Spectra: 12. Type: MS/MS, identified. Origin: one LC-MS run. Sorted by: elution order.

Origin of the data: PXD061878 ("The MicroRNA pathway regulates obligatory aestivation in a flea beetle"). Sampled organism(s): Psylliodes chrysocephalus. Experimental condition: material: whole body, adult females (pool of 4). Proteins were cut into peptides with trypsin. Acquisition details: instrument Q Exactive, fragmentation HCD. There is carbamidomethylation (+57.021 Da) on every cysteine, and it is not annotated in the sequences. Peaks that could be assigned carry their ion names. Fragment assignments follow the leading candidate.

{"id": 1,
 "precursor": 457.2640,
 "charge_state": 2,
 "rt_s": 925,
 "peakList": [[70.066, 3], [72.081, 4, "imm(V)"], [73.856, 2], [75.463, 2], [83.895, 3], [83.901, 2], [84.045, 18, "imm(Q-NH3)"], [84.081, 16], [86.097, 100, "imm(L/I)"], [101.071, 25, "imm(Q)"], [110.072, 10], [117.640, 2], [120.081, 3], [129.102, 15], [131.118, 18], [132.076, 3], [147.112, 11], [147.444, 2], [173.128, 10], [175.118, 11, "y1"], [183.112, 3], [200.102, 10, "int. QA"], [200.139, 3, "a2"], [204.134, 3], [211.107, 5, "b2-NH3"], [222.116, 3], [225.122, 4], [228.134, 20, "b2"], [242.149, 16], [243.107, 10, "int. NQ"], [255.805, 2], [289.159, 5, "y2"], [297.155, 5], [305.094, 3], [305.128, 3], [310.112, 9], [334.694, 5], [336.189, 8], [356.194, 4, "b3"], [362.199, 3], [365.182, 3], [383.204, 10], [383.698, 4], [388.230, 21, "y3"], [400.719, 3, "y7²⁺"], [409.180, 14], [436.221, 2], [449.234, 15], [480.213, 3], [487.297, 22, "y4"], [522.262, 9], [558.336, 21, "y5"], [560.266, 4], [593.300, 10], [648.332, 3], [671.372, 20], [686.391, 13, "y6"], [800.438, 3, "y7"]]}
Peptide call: INQAVVNR - 99%
Species: Psylliodes chrysocephalus; Precursor neutral mass: 912.513 Da; Order not shown by the fragments: none

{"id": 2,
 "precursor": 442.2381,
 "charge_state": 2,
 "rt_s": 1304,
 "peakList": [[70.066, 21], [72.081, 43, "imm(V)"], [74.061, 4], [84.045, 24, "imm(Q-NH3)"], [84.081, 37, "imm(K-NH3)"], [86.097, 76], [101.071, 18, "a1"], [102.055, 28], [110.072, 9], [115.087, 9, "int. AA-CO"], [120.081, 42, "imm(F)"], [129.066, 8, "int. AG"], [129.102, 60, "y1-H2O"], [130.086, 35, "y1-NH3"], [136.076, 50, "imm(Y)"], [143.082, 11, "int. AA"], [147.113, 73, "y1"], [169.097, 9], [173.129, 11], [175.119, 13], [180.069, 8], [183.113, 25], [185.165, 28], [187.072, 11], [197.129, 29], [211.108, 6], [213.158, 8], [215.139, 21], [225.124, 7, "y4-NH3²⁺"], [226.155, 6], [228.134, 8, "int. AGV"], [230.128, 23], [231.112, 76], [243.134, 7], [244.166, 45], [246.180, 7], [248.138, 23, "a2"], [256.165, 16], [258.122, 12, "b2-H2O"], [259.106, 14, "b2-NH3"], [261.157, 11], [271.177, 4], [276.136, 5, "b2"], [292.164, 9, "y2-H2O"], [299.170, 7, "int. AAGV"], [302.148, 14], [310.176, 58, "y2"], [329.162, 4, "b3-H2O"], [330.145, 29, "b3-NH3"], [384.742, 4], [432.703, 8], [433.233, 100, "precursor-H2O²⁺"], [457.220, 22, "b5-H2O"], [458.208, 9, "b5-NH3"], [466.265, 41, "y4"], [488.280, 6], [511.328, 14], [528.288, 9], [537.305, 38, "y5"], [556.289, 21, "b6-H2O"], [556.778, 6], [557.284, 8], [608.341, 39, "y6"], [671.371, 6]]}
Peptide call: QFAAGVYK - 99%
Species: Psylliodes chrysocephalus; Precursor neutral mass: 882.462 Da; Order not shown by the fragments: Q1-F2, G5-V6

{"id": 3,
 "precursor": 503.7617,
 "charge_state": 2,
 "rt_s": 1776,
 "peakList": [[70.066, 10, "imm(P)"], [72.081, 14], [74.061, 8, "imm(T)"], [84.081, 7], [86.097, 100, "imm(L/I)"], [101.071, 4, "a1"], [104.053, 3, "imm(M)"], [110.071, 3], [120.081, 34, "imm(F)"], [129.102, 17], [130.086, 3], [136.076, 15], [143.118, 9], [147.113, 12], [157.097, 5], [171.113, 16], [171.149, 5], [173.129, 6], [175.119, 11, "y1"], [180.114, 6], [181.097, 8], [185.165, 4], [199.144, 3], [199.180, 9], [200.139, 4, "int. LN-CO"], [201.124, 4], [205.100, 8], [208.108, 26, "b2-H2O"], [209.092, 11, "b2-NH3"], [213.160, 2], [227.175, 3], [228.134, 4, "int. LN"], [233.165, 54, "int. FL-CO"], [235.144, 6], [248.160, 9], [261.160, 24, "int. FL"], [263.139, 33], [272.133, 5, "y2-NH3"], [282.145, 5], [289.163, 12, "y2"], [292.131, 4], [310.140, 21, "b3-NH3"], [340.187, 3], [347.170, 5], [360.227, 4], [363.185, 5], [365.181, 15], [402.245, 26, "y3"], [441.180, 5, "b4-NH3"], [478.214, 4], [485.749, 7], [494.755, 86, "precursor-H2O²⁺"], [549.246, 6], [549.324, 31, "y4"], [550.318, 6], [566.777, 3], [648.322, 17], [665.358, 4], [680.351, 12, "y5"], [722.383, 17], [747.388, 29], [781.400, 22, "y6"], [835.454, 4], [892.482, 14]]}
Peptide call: QPTMFLNR - 99%
Species: Psylliodes chrysocephalus; Precursor neutral mass: 1005.509 Da; Order not shown by the fragments: Q1-P2

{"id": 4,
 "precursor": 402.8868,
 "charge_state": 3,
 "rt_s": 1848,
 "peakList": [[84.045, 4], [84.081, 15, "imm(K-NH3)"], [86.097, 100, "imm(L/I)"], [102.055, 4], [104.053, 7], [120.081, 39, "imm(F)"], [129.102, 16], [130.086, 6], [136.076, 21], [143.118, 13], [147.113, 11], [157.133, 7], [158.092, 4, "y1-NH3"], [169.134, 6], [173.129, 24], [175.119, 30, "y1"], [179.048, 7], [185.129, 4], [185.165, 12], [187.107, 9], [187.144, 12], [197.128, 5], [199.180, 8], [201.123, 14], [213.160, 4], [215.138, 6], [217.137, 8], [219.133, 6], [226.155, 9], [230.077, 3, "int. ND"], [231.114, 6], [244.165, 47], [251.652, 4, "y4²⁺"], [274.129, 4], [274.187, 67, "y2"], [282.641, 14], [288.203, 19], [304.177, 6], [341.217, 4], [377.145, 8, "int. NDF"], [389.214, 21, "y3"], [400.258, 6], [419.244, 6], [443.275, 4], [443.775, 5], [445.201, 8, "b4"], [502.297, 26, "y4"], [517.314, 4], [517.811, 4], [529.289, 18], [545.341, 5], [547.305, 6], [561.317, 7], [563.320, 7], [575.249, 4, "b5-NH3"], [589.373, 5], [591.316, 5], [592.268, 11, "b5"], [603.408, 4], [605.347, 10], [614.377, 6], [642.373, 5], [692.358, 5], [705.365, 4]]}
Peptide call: SKNDFIIDVR - 99%
Species: Psylliodes chrysocephalus; Precursor neutral mass: 1205.639 Da; Order not shown by the fragments: S1-D4

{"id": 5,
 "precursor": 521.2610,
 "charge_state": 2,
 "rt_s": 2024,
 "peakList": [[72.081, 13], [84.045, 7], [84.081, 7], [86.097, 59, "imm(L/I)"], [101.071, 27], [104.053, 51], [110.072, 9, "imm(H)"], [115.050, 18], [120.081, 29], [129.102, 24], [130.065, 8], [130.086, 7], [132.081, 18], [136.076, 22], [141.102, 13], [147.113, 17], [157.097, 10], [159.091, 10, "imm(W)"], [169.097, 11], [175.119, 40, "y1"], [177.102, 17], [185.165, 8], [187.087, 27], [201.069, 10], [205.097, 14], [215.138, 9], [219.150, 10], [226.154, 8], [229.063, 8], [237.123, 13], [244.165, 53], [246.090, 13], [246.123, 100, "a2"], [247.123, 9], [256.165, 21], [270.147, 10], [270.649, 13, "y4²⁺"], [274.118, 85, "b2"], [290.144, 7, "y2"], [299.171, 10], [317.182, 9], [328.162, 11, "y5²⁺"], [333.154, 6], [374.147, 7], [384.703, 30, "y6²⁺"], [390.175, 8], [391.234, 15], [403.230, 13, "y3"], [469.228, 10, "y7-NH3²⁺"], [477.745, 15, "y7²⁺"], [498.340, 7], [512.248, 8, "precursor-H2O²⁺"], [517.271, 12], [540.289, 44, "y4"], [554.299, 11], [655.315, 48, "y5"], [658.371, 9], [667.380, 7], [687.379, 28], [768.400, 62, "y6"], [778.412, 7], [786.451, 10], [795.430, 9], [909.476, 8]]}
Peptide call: SWLDHLDR - 99%
Species: Psylliodes chrysocephalus; Precursor neutral mass: 1040.507 Da; Order not shown by the fragments: none

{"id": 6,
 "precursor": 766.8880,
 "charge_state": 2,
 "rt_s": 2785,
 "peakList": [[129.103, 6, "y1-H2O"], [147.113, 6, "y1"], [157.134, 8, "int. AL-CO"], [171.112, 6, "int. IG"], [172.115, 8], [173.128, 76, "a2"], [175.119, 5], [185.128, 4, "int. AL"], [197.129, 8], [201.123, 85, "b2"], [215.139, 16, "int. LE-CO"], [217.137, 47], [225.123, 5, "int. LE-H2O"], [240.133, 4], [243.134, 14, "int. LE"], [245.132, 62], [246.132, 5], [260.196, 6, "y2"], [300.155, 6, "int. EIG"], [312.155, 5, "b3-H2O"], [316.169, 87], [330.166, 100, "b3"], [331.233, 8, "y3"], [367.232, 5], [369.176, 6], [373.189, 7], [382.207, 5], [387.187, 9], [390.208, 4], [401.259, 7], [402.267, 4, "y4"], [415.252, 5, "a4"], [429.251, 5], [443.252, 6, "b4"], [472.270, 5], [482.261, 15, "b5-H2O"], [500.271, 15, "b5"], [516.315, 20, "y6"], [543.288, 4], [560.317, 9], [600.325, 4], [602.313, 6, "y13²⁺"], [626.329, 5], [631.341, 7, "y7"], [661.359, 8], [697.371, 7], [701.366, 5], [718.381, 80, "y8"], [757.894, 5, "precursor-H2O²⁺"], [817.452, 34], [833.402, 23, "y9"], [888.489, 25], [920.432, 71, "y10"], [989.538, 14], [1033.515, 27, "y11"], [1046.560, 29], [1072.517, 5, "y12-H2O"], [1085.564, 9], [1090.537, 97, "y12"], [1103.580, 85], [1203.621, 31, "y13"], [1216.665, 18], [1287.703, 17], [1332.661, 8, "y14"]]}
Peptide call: SLEIGLSDSDGGAALK - 90%
Species: Psylliodes chrysocephalus; Precursor neutral mass: 1531.761 Da; Order not shown by the fragments: S1-L2
Another precursor seems to contribute: MLALGGTAVGTGLNTR (2+, m/z 766.42): 175.12 y1; 245.13 b2; 316.17 b3; 390.21 y3; 429.25 b4; 560.32 y5; 661.36 y6; 817.45 y8; 888.49 y9; 989.54 y10; 1046.56 y11; 1103.58 y12; 1216.67 y13; 1287.70 y14

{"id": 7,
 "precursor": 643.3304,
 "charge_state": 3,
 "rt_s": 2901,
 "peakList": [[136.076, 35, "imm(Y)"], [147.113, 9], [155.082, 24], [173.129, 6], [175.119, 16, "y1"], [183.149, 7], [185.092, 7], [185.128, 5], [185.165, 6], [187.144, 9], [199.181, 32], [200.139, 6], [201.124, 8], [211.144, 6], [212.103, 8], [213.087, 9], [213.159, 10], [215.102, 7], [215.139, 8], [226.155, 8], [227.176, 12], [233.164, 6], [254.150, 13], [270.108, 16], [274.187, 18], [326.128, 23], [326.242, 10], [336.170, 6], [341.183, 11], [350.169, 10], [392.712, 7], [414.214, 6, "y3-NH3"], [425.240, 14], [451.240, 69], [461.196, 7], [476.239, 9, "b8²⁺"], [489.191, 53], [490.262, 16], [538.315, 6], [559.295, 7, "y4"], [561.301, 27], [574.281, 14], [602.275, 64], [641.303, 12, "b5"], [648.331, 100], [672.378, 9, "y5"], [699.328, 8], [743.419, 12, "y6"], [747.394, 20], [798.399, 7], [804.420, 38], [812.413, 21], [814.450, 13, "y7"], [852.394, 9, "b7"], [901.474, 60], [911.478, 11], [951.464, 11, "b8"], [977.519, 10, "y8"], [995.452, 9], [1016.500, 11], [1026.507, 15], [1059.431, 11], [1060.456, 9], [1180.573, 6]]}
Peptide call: HIENFPNVYAALQQQR - 90%
Species: Psylliodes chrysocephalus; Precursor neutral mass: 1926.969 Da; Order not shown by the fragments: H1-F5, P6-N7
Another precursor seems to contribute: GMHYIPLVDPGVSASEVR (3+, m/z 643.00): 274.19 y2; 326.13 b3; 489.19 b4; 490.26 y4; 561.30 y5; 602.28 b5; 648.33 y6; 699.33 b6; 747.39 y7; 804.42 y8; 812.41 b7; 901.47 y9; 911.48 b8; 1016.50 y10; 1026.51 b9; 1180.57 b11

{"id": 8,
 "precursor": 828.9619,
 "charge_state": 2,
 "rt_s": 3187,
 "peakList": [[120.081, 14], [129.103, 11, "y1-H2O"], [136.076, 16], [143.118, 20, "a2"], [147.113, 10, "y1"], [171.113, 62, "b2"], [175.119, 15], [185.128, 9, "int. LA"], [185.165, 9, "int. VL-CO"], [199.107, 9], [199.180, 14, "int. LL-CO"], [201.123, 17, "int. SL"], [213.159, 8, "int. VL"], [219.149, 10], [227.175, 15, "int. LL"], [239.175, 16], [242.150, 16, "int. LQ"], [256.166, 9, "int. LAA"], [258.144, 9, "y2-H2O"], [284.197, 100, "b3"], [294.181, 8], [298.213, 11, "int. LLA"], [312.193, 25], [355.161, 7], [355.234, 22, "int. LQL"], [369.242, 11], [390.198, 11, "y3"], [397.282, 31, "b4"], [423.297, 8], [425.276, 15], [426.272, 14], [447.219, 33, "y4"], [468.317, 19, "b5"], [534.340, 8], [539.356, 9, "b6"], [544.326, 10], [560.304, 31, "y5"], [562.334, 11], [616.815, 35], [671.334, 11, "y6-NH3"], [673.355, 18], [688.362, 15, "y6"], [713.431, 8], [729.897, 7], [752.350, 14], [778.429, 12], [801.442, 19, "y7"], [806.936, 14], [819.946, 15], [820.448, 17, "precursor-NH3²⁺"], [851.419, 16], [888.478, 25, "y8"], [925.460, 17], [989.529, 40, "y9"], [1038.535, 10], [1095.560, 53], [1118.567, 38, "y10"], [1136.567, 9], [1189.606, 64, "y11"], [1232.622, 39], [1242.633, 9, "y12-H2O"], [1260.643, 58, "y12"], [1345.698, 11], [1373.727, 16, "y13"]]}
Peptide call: AVLLAAETSLQLGNEK - 99%
Species: Psylliodes chrysocephalus; Precursor neutral mass: 1655.909 Da; Order not shown by the fragments: A1-V2, N14-E15
Another precursor seems to contribute: TPILHGLCSLGFSVR (2+, m/z 828.95): 175.12 y1; 199.11 b2; 312.19 b3; 425.28 b4; 562.33 b5; 925.46 y8; 1038.54 y9; 1095.56 y10; 1232.62 y11; 1345.70 y12

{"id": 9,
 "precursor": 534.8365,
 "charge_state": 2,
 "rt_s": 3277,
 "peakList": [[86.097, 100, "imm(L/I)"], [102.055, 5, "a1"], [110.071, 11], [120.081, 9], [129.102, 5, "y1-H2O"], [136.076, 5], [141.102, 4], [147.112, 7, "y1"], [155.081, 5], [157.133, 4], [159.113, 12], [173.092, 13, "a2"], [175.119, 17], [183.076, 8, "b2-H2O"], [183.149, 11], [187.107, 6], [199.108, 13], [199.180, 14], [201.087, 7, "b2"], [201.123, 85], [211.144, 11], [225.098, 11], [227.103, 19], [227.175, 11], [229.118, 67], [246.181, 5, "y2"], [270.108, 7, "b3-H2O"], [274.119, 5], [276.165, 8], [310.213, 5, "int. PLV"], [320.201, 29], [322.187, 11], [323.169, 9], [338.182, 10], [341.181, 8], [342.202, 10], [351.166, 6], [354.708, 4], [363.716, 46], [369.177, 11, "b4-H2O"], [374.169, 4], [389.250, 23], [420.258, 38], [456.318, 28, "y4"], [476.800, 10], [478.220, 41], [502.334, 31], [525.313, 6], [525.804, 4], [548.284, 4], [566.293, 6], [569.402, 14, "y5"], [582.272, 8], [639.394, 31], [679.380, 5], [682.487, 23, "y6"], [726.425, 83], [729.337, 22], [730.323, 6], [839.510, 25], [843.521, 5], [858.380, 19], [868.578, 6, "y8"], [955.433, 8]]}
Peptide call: EASVLLPLVK - 99%
Precursor neutral mass: 1067.658 Da; Order not shown by the fragments: E1-A2, S3-V4, P7-L8

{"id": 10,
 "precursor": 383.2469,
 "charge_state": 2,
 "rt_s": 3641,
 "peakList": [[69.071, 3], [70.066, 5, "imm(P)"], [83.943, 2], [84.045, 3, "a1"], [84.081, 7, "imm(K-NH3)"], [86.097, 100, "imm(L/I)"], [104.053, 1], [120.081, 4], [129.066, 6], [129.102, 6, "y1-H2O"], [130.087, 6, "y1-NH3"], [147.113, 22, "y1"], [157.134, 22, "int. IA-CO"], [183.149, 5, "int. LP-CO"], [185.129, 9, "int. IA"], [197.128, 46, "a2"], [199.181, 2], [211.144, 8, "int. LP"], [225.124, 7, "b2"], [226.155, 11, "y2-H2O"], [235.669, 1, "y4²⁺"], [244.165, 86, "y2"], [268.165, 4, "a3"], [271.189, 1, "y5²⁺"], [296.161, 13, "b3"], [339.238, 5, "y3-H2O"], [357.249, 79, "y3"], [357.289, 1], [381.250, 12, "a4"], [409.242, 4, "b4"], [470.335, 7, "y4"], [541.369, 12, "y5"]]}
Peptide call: (pyro)-QIAILPK - 98%
Precursor neutral mass: 764.479 Da; Order not shown by the fragments: Q1-I2

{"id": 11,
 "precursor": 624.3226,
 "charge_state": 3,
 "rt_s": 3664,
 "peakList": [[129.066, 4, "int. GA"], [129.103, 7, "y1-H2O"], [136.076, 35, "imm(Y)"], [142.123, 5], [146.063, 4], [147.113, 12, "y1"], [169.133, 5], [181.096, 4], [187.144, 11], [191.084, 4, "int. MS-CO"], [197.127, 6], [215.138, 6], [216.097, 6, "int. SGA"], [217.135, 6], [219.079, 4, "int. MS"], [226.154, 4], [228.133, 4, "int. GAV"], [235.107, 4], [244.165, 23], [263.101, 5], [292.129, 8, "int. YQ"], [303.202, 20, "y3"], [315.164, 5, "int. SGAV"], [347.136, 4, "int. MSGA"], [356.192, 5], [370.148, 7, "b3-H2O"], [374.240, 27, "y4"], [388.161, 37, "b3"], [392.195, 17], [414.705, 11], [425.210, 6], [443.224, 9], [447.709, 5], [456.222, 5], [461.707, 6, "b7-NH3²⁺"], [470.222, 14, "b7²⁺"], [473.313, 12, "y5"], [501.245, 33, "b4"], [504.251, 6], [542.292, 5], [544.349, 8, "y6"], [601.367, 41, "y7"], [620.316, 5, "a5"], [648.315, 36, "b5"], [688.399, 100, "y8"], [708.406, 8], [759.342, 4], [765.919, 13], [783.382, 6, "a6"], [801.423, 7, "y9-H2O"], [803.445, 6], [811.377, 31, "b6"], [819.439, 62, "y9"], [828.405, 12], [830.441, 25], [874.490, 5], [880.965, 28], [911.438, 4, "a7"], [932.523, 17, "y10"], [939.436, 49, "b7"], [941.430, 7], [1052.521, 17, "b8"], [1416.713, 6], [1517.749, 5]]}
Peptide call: SYHIFYQIMSGAVAGVK - 99%
Species: Psylliodes chrysocephalus; Precursor neutral mass: 1869.946 Da; Order not shown by the fragments: S1-H3, G15-V16

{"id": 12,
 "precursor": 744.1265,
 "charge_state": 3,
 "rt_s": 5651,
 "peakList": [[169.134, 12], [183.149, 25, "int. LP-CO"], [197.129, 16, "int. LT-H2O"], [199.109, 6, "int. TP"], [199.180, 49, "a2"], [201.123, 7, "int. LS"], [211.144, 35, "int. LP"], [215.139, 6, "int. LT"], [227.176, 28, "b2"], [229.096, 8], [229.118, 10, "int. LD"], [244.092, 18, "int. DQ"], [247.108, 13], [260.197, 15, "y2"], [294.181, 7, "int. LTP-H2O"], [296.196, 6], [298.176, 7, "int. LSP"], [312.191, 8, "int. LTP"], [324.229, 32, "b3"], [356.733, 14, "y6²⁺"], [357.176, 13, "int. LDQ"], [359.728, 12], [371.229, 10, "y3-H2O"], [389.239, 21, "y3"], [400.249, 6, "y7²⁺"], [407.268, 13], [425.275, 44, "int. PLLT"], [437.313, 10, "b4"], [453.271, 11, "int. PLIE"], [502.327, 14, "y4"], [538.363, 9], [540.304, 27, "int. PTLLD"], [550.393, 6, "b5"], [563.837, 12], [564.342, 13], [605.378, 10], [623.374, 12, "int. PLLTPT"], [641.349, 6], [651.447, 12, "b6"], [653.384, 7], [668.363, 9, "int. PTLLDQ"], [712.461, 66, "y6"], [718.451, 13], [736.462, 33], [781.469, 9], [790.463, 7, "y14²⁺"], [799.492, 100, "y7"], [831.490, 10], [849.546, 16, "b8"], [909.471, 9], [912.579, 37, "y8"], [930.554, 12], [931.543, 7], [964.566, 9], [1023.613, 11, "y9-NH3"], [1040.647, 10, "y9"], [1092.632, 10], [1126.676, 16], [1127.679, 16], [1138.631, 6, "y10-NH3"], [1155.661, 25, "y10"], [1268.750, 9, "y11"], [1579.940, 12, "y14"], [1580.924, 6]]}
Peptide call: LLPLLTPTLLDQLSPLIELK - 99%
Species: Psylliodes chrysocephalus; Precursor neutral mass: 2229.358 Da; Order not shown by the fragments: P7-T8, P15-L16, L19-K20